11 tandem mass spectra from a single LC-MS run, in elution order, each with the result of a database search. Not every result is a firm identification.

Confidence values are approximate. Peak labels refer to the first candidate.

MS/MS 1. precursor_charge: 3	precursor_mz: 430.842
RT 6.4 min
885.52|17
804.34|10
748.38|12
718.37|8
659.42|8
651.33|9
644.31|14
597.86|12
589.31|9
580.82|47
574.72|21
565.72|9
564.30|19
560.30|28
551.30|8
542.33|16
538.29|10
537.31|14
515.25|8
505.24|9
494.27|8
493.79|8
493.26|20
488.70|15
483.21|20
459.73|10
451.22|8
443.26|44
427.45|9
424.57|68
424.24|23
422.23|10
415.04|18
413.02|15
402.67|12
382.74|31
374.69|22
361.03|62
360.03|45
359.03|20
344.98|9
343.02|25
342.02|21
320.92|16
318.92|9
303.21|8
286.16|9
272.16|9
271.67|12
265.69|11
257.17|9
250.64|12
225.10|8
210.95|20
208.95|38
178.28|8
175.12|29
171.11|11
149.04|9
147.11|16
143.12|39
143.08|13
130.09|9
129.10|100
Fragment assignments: 175.12 -> y1, 644.31 -> y6, 804.34 -> y7, 402.67 -> y7^2, 488.70 -> y9^2, 574.72 -> y11^2, 143.08 -> b2, 565.72 -> y11-18^2
Ranking: {"AAGDGDC(+57.02)GSTHSR": "90%"}
Mods: carbamidomethylation on C7; Calculated monoisotopic mass: 1289.5055 Da; Explained intensity: 10%; Source protein: Triokinase/FMN cyclase (Tkfc, Q8VC30); Observed mass: 1289.504 Da; Order not shown by the fragments: G3-D4, G5-D6, G8-S12

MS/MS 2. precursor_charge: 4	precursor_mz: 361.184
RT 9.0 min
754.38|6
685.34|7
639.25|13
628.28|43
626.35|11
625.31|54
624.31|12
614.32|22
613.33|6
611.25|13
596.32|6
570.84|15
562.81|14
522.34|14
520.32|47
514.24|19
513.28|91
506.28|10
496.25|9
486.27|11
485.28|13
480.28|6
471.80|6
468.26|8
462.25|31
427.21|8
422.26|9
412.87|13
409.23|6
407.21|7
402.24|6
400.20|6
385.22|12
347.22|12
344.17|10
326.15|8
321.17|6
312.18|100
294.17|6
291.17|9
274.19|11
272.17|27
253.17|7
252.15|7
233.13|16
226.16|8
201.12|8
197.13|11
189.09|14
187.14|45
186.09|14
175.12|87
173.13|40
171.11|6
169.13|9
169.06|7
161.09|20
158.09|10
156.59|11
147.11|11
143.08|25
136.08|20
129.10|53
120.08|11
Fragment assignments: 175.12 -> y1, 312.18 -> y2, 156.59 -> y2^2, 427.21 -> y3, 514.24 -> y4, 628.28 -> y5, 189.09 -> b2, 158.09 -> y1-17, 294.17 -> y2-18, 611.25 -> y5-17, 161.09 -> a2, 385.22 -> internal-LRD, 400.20 -> internal-RDQ, 486.27 -> internal-TLRD, 513.28 -> internal-LRDQ
Ranking: {"STLRDQINSDHR": "99%"}
Mods: none; Calculated monoisotopic mass: 1440.7070 Da; Explained intensity: 38%; Source protein: Splicing factor 3A subunit 3 (Sf3a3, Q9D554); Observed mass: 1440.707 Da; Order not shown by the fragments: S1-T2, L3-I7

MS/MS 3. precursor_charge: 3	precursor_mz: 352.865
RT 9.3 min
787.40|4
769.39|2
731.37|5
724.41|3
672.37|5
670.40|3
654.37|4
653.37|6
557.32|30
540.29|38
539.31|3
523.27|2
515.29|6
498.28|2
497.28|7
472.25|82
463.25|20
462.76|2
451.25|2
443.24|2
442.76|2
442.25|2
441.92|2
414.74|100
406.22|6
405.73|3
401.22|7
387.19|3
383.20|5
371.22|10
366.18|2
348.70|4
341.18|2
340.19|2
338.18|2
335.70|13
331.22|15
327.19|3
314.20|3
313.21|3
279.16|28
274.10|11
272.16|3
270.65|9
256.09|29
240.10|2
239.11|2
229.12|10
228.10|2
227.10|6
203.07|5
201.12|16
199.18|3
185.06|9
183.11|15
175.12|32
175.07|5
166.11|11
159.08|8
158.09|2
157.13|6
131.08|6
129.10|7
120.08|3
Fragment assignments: 175.12 -> y1, 331.22 -> y2, 166.11 -> y2^2, 557.32 -> y4, 279.16 -> y4^2, 670.40 -> y5, 335.70 -> y5^2, 371.22 -> y6^2, 414.74 -> y7^2, 472.25 -> y8^2, 229.12 -> b2, 387.19 -> b4, 158.09 -> y1-17, 313.21 -> y2-18, 314.20 -> y2-17, 442.25 -> y3-18, 443.24 -> y3-17, 539.31 -> y4-18, 540.29 -> y4-17, 270.65 -> y4-17^2, 653.37 -> y5-17, 327.19 -> y5-17^2, 724.41 -> y6-17, 405.73 -> y7-18^2, 463.25 -> y8-18^2, 201.12 -> a2, 131.08 -> internal-SA-28, 159.08 -> internal-SA, 175.07 -> internal-DS-28, 185.06 -> internal-DS-18, 203.07 -> internal-DS, 227.10 -> internal-PE, 256.09 -> internal-DSA-18, 272.16 -> internal-SAL, 274.10 -> internal-DSA, 340.19 -> internal-LPE, 383.20 -> internal-PER
Ranking: {"LDSALPERR": "99%"}
Mods: none; Calculated monoisotopic mass: 1055.5724 Da; Explained intensity: 83%; Source protein: Tudor domain-containing protein 6 (Tdrd6, P61407); Observed mass: 1055.573 Da; Order not shown by the fragments: P6-E7

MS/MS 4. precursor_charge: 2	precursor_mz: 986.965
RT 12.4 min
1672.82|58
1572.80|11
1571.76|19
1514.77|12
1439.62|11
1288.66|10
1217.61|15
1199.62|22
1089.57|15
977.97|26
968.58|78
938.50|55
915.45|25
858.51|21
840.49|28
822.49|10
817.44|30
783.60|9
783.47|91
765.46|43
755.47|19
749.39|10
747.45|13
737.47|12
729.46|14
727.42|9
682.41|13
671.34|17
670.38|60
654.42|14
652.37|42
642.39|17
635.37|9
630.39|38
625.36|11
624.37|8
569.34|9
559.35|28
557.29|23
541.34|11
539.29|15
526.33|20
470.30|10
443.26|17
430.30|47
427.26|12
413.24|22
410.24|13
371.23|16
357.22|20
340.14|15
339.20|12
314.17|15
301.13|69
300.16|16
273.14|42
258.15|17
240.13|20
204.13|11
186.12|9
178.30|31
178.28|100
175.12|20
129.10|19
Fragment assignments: 175.12 -> y1, 817.44 -> y7, 1089.57 -> y10, 1217.61 -> y11, 1288.66 -> y12, 1514.77 -> y14, 1571.76 -> y15, 1672.82 -> y16, 301.13 -> b2, 1199.62 -> y11-18, 273.14 -> a2, 977.97 -> precursor-18^2
Ranking: {"HYTGPEAQTGNPQNGFVR": "90%"}
Mods: none; Calculated monoisotopic mass: 1971.9187 Da; Explained intensity: 22%; Source protein: Probable ATP-dependent RNA helicase DDX20 (Ddx20, Q9JJY4); Observed mass: 1971.915 Da; Order not shown by the fragments: H1-Y2, P5-E6, T9-N11, P12-V17

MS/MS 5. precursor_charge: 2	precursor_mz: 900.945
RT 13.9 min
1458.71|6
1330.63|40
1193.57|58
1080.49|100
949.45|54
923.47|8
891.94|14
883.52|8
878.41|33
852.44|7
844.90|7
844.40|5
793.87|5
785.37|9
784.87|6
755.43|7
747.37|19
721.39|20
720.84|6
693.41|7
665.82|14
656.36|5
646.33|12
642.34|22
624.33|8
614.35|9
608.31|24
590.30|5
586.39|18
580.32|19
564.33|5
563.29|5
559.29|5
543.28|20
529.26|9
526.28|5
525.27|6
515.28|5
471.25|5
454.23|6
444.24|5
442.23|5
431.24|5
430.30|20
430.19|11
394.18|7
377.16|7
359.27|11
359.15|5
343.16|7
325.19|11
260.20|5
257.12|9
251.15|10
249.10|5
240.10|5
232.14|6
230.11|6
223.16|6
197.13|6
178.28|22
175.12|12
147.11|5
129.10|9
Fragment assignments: 175.12 -> y1, 232.14 -> y2, 431.24 -> y4, 559.29 -> y5, 646.33 -> y6, 747.37 -> y7, 878.41 -> y8, 949.45 -> y9, 1080.49 -> y10, 1193.57 -> y11, 1330.63 -> y12, 665.82 -> y12^2, 793.87 -> y14^2, 844.40 -> y15^2, 471.25 -> b4, 608.31 -> b5, 721.39 -> b6, 852.44 -> b7, 923.47 -> b8, 720.84 -> y13-18^2, 784.87 -> y14-18^2, 197.13 -> b2-18, 325.19 -> b3-18, 454.23 -> b4-17, 590.30 -> b5-18, 580.32 -> a5, 693.41 -> a6, 891.94 -> precursor-18^2, 223.16 -> internal-HL-28, 230.11 -> internal-TQ, 251.15 -> internal-HL, 257.12 -> internal-QQ, 394.18 -> internal-QQH, 785.37 -> y14-18^2 M+1, 844.90 -> y15^2 M+1
Ranking: {"LTQQHLMAMTSQAQGR": "99%"}
Mods: none; Calculated monoisotopic mass: 1799.8771 Da; Explained intensity: 68%; Source protein: Synaptonemal complex protein 2 (Sycp2, Q9CUU3); Observed mass: 1799.875 Da; Order not shown by the fragments: A13-Q14

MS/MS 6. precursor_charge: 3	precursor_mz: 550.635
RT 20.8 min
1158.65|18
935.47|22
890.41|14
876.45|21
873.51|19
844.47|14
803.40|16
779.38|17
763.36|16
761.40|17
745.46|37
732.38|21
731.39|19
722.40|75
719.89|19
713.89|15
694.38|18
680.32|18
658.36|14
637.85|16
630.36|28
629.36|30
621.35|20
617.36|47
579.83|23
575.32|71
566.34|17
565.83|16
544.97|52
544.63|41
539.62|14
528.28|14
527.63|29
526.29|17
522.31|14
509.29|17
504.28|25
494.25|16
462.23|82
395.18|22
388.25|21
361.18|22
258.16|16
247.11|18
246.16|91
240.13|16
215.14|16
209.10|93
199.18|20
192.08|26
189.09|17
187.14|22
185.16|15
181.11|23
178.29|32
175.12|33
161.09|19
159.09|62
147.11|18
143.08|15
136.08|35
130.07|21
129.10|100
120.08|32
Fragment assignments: 147.11 -> y1, 509.29 -> y8^2, 565.83 -> y9^2, 630.36 -> y10^2, 761.40 -> y12^2, 129.10 -> y1-18, 621.35 -> y10-18^2, 544.63 -> precursor-18^3, 544.97 -> precursor-17^3, 136.08 -> Y immonium, 159.09 -> W immonium, 566.34 -> y9^2 M+1
Ranking: {"QYVELADLEKKWK": "90%"}
Mods: none; Calculated monoisotopic mass: 1648.8825 Da; Explained intensity: 23%; Source protein: Ropporin-1-like protein (Ropn1l, Q9EQ00); Observed mass: 1648.883 Da; Order not shown by the fragments: Y2-V3, A6-W12
Likely also present: AHWVDAVQKLDTLR/3 at m/z 551.30, with 175.12 -> y1, 209.10 -> b2, 494.25 -> b4, 745.46 -> y6, 779.38 -> b7, 873.51 -> y7

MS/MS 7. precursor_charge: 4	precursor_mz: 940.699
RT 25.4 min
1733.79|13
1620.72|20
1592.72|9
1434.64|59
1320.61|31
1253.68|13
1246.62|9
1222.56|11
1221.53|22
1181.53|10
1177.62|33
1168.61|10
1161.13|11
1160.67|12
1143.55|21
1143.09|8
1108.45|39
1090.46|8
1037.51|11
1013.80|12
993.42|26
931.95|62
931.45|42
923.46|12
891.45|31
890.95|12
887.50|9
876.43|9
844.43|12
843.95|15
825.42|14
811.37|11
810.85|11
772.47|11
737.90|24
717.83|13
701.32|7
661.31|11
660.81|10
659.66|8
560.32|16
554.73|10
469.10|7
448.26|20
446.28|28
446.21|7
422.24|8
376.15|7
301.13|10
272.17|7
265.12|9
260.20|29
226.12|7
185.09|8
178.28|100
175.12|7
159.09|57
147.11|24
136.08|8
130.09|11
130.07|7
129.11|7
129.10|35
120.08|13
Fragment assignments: 147.11 -> y1, 260.20 -> y2, 1320.61 -> b11, 660.81 -> b11^2, 1620.72 -> b13, 810.85 -> b13^2, 1733.79 -> b14, 129.10 -> y1-18, 130.09 -> y1-17, 1143.55 -> y19-17^2, 1592.72 -> a13, 120.08 -> F immonium, 136.08 -> Y immonium, 661.31 -> b11^2 M+1
Ranking: {"VNTTEEENFKQHYIDLNEEEQEPLPAELC(+57.02)LK": "60%"}
Observed mass: 3758.767 Da

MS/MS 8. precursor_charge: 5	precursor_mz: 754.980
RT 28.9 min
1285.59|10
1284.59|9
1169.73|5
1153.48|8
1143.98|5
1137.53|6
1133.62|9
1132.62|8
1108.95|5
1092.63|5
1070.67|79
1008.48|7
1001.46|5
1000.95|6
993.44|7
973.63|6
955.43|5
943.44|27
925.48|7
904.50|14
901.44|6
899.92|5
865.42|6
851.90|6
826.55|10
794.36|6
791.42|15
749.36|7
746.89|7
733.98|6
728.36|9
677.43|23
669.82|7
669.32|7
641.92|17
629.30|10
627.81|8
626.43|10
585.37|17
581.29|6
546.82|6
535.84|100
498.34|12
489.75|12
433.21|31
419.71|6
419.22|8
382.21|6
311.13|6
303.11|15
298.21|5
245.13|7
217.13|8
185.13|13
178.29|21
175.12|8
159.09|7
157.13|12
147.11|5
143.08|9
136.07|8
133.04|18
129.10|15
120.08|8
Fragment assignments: 175.12 -> y1, 498.34 -> y4, 626.43 -> y5, 826.55 -> y7, 973.63 -> y8, 1070.67 -> y9, 535.84 -> y9^2, 1169.73 -> y10, 585.37 -> y10^2, 641.92 -> y11^2, 677.43 -> y12^2, 733.98 -> y13^2, 143.08 -> b2, 303.11 -> b3, 993.44 -> b9, 1153.48 -> b10, 1108.95 -> b19-17^2, 157.13 -> internal-AL-28, 185.13 -> internal-AL, 217.13 -> internal-PF-28, 245.13 -> internal-PF, 298.21 -> internal-LAL, 120.08 -> F immonium, 133.04 -> C(cam) immonium, 136.07 -> Y immonium
Ranking: {"AAC(+57.02)YLKDGNC(+57.02)TDC(+57.02)IKDC(+57.02)TSALALVPFSIKPLLR": "90%"}
Mods: carbamidomethylation on C3, carbamidomethylation on C10, carbamidomethylation on C13 and carbamidomethylation on C17; Calculated monoisotopic mass: 3769.8664 Da; Explained intensity: 55%; Source protein: Mitochondrial import receptor subunit TOM34 (Tomm34, Q9CYG7); Observed mass: 3769.864 Da; Order not shown by the fragments: Y4-N9, T11-A20, S27-I28, P30-L32

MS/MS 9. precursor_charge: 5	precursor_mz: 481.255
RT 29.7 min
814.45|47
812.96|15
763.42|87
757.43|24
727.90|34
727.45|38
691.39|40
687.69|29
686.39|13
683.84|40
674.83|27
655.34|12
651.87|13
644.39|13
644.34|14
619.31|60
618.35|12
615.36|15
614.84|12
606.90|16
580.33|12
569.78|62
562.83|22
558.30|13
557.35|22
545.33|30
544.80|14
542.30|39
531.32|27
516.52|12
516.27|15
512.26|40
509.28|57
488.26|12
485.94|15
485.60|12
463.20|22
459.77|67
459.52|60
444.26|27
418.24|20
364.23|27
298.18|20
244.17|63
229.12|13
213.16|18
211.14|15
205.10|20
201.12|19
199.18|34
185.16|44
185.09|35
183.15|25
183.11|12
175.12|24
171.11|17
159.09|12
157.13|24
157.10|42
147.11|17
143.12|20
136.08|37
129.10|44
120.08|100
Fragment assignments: 147.11 -> y1, 691.39 -> y5, 488.26 -> y7^2, 544.80 -> y8^2, 651.87 -> y10^2, 655.34 -> y15^3, 687.69 -> y16^3, 129.10 -> y1-18, 199.18 -> a2, 120.08 -> F immonium, 136.08 -> Y immonium
Ranking: {"LLDPDRMMQTILHFPQYRK": "90%"}
Mods: none; Calculated monoisotopic mass: 2401.2399 Da; Explained intensity: 19%; Source protein: Nucleolar pre-ribosomal-associated protein 1 (Urb1, Q571H0); Observed mass: 2401.239 Da; Order not shown by the fragments: L1-D3, D5-Q9, T10-I11, H13-F14, P15-R18

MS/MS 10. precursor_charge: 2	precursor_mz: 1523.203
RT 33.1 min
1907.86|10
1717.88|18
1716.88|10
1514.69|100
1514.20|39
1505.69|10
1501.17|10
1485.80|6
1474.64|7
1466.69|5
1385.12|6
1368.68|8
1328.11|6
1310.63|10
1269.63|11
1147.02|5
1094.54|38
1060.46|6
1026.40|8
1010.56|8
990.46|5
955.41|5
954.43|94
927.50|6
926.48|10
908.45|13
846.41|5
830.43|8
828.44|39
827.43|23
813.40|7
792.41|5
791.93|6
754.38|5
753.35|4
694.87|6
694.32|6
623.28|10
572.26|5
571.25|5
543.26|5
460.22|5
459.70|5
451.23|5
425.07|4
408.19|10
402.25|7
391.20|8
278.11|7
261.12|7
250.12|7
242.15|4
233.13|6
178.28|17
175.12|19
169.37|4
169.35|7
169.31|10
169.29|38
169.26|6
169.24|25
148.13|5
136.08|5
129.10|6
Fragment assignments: 175.12 -> y1, 451.23 -> y3, 694.32 -> y5, 1094.54 -> y8, 1310.63 -> y10, 1907.86 -> y15, 954.43 -> y15^2, 1060.46 -> y17^2, 1328.11 -> y22^2, 278.11 -> b2, 391.20 -> b3, 754.38 -> b6, 460.22 -> b4-18, 623.28 -> b5-18, 908.45 -> b8-18, 250.12 -> a2, 1514.20 -> precursor-18^2, 1514.69 -> precursor-17^2, 136.08 -> Y immonium
Ranking: {"NYLSYLTAPDYSAFETDIMRNEFER": "90%"}
Mods: none; Calculated monoisotopic mass: 3044.3862 Da; Explained intensity: 49%; Source protein: Pre-mRNA-splicing factor SPF27 (Bcas2, Q9D287); Observed mass: 3044.391 Da; Order not shown by the fragments: N1-Y2, S4-L6, T7-A8, P9-D10, Y11-E15, T16-D17, I18-R20, N21-E22, F23-E24

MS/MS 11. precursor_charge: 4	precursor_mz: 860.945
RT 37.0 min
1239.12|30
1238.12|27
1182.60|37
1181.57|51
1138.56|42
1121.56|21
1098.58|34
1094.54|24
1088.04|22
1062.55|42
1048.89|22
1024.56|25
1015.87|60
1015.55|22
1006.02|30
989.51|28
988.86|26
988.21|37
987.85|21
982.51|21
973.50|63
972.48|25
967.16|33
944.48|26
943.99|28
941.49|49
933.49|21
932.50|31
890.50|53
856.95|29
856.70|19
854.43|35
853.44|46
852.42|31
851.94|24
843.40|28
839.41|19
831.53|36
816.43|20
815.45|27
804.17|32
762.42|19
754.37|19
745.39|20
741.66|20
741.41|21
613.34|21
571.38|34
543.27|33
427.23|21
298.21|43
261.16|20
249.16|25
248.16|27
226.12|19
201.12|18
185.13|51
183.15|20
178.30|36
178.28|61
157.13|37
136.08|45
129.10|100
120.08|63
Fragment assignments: 613.34 -> y5, 972.48 -> y8, 1094.54 -> y19^2, 1181.57 -> y21^2, 1238.12 -> y22^2, 543.27 -> b5, 754.37 -> b7, 853.44 -> b8, 427.23 -> b8^2, 1182.60 -> y10-18, 201.12 -> a2, 856.70 -> precursor-17^4, 856.95 -> precursor-17^4 M+1
Ranking: {"DLKADPNVLLSSSSQEVTKDLLDMIDHTSIR": "90%"}
Mods: none; Calculated monoisotopic mass: 3439.7505 Da; Explained intensity: 18%; Source protein: Uncharacterized protein C3orf62 homolog (Q9D9C7); Observed mass: 3439.751 Da; Order not shown by the fragments: D1-D5, P6-N7, S13-D23, M24-D26, H27-R31

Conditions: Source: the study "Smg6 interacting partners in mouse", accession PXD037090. The sample was obtained from Mus musculus. The study asks how the NMD endonuclease SMG6 acts in male germ cells and whether it links to the chromatoid body and the piRNA pathway. Testis lysates from adult mice were immunoprecipitated with anti-SMG6, anti-SMG7 or rabbit IgG control, and the bound proteins were identified by mass spectrometry. Conditions of this sample: material: chromatoid body from testis; genotype: control (Smg6 floxed, Ngn3-Cre negative); extract: DDX4 immunoprecipitation (chromatoid body isolation). Protein cleavage by trypsin. The fragmentation method was HCD, and the measurements were made on LTQ Orbitrap Elite.